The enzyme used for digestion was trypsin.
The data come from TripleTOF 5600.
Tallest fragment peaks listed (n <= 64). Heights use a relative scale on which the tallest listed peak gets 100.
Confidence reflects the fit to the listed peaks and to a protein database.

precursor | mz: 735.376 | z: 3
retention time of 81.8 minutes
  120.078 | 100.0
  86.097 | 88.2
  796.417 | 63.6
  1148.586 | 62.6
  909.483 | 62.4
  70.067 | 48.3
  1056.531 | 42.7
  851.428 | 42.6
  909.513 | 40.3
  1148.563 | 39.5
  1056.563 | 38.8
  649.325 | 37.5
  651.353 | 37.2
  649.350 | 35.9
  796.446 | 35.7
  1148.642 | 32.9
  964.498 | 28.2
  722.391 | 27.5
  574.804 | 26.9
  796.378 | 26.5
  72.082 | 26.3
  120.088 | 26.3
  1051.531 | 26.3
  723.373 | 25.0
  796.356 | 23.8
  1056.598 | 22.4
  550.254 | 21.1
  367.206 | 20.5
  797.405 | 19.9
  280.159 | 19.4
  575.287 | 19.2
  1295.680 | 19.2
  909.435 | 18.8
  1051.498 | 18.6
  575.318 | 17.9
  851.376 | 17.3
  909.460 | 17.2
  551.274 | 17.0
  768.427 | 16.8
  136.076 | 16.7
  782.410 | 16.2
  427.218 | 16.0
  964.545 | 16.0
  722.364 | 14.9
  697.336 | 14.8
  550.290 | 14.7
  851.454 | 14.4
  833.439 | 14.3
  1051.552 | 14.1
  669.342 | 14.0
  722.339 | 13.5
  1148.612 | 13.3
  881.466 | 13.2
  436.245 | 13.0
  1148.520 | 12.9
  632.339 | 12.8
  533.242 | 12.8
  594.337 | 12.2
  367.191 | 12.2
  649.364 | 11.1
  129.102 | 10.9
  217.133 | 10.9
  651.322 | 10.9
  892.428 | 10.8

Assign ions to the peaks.
y3 at 367.191, y5 at 594.337, y6 at 651.353, y7 at 722.391, y8 at 851.428, y9 at 964.498, y10 at 1051.552, y11 at 1148.586, y11++ at 574.804, y12 at 1295.680, b5 at 436.245, b6 at 550.290, b7 at 649.350, b8 at 796.417, b9 at 909.483, b10 at 1056.563, y1-H2O at 129.102, y8-H2O at 833.439, b6-NH3 at 533.242, b7-NH3 at 632.339, b15-H2O++ at 768.427, b16-NH3++ at 797.405, internal-PSLE at 427.218, P immonium at 70.067, V immonium at 72.082, L/I immonium at 86.097, F immonium at 120.078, Y immonium at 136.076

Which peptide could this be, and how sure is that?
VAGHANVFIFPSLEAGNIGYK
P(correct): 0.99

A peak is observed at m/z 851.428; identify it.
m/z 851.428 corresponds to y8, i.e. the last 8 residues (EAGNIGYK), charge 1+.

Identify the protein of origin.
Phosphate acetyltransferase (Lreu_0398, A5VIJ3, Limosilactobacillus reuteri), residues 258 to 278.